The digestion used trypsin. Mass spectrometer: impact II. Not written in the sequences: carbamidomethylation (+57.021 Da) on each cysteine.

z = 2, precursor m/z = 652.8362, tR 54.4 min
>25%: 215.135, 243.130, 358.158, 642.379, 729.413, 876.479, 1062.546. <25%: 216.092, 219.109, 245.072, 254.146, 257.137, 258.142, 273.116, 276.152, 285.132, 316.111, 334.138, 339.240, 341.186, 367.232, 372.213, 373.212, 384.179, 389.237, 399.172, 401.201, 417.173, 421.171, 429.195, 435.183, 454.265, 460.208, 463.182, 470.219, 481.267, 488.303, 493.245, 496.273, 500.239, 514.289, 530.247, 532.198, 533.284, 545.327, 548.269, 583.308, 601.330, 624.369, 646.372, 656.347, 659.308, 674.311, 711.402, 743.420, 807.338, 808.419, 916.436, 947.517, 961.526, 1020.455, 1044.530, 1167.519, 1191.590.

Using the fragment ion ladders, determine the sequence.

Precursor record: m/z 652.8362 | charge 2+ | neutral mass 1303.658 Da.

y ladder, starting at 19.018 for water plus a proton, read from the C-terminus:
y2 276.152: +257.134 = a gap that fits A + W, or E + K, or R + T (order open)
y3 389.237: +113.085 = L/I
y4 488.303: +99.066 = V
y5 545.327: +57.024 = G
y6 642.379: +97.052 = P
y7 729.413: +87.034 = S
y8 876.479: +147.066 = F
y9 947.517: +71.038 = A
y10 1062.546: +115.029 = D
y11 1191.590: +129.044 = E
From the last y ion to the whole peptide (MH+): 113.08 = L/I

Here is the b series, read from the N-terminus and starting from a proton (1.007):
b2 243.130: +242.123 = a gap that fits E + L/I, or K + N (order open)
b3 358.158: +115.028 = D
b4 429.195: +71.037 = A
b? 916.436: +487.241 = an unassigned stretch
What is left from the last b ion to MH+ less water: 370.22 = an unassigned stretch

Partial sequence: LEDAFSPGVL[gap 257.134]. Mass does not tell L from I, so L stands for either.

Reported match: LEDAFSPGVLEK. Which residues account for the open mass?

- EK: calculated 257.138, observed 257.134
The whole peptide comes to 1303.666 Da, against 1303.658 measured.

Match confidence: firm, 99%
Annotated peaks: y2 = 276.152 | y3 = 389.237 | y4 = 488.303 | y5 = 545.327 | y6 = 642.379 | y7 = 729.413 | y8 = 876.479 | y9 = 947.517 | y10 = 1062.546 | y11 = 1191.590 | b2 = 243.130 | b3 = 358.158 | b4 = 429.195 | b9 = 916.436 | y2-H2O = 258.142 | y3-NH3 = 372.213 | y6-H2O = 624.369 | y7-H2O = 711.402 | y10-H2O = 1044.530 | a2 = 215.135 | a4 = 401.201 | int. EDA = 316.111 | int. DAF = 334.138 | int. PGVL = 367.232 | int. DAFS = 421.171 | int. EDAF = 463.182 | int. PGVLE = 496.273